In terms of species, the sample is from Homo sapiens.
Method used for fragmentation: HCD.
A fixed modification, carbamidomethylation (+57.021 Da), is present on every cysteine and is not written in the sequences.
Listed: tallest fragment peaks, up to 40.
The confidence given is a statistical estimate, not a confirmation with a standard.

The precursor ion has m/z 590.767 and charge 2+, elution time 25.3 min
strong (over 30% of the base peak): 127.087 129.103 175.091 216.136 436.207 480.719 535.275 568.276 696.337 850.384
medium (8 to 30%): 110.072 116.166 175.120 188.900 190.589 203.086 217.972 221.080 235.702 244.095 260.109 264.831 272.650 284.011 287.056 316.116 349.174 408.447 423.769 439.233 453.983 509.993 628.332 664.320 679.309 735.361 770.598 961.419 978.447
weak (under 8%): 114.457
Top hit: AMQDAEVSKSD
Confidence: 99%
Other possibilities: none found
Formula: C46H77N13O21S; Calculated mass: 1179.5078 Da; Source protein: Stress-70 protein, mitochondrial (HSPA9, P38646); Location: 369-379; Protein's organism: Homo sapiens; Neutral mass: 1179.519 Da
Fragment ions:
175.09: a2
203.09: b2
216.14: int(SK)
221.08: y2
244.10: int(QD)
260.11: int(MQ)
316.12: int(DAE)
349.17: y3
436.21: y4
480.72: y9-H2O²⁺
535.28: y5
664.32: y6
735.36: y7
850.38: y8
961.42: y9-NH3
978.45: y9